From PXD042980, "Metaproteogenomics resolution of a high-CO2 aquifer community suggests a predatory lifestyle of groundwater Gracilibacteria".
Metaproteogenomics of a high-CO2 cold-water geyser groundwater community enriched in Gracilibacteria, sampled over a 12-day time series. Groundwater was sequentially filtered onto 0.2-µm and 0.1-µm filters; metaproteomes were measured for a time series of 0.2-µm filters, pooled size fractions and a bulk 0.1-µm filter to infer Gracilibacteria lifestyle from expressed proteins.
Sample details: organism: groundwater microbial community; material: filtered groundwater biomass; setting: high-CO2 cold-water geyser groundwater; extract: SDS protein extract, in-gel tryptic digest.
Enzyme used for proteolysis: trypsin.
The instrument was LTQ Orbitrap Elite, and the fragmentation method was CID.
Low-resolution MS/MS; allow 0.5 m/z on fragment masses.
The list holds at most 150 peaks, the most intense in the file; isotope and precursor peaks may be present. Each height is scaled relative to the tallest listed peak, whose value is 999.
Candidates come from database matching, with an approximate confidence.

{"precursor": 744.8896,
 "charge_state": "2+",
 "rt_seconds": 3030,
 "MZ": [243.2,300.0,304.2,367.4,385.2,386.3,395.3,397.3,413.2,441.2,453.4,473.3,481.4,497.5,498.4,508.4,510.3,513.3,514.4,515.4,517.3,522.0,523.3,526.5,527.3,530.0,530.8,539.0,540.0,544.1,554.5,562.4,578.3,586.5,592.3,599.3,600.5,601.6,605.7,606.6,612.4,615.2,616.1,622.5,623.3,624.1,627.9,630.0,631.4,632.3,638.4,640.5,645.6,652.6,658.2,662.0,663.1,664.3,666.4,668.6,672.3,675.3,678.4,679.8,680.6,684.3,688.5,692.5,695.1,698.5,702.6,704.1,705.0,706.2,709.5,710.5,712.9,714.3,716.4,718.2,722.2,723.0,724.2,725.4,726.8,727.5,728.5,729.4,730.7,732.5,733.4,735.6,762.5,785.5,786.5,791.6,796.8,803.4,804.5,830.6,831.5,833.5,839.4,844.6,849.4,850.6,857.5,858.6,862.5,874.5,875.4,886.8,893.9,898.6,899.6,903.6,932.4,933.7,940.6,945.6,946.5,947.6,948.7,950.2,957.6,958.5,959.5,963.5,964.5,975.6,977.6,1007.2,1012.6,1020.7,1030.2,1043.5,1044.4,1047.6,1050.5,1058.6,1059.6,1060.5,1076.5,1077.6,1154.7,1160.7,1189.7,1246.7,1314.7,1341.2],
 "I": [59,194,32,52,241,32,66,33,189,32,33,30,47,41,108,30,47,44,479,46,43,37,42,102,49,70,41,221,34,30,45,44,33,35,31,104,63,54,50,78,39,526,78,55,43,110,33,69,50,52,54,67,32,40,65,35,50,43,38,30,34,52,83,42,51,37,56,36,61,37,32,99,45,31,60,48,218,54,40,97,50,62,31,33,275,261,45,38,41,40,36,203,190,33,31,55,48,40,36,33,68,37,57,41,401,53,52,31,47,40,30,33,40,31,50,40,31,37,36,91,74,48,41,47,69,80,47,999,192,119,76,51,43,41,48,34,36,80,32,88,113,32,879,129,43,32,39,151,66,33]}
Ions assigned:
y8: 963.5
y9: 1076.5
y11-H2O(2+) or y5: 615.2
y4: 514.4
y7: 849.4
b7: 727.5
a4: 385.2
y9(2+): 539.0
y8 13C: 964.5
y6: 762.5
b4: 413.2
y11: 1246.7
y9 13C: 1077.6
b9: 975.6
y9-NH3: 1059.6
y11(2+): 624.1
a5: 498.4
b5: 526.5
y8-H2O: 945.6
y9-H2O: 1058.6
b9-NH3: 958.5
b9-H2O: 957.6
y7-H2O: 831.5
b6: 640.5
b12: 1314.7
b4-H2O: 395.3
b7-H2O: 709.5
b2: 243.2
y7 13C: 850.6
b8-NH3: 857.5
b9-NH3 13C: 959.5
y4 13C: 515.4
b7 13C: 728.5
b8: 874.5
y10: 1189.7
y2: 304.2
y9-NH3 13C: 1060.5
b8-NH3 13C: 858.6
b5-H2O: 508.4
Putative peptide: IEGIINSM(ox)TPLER (prob. 99%)
Error: -0.5 ppm | Neutral mass: 1487.765 Da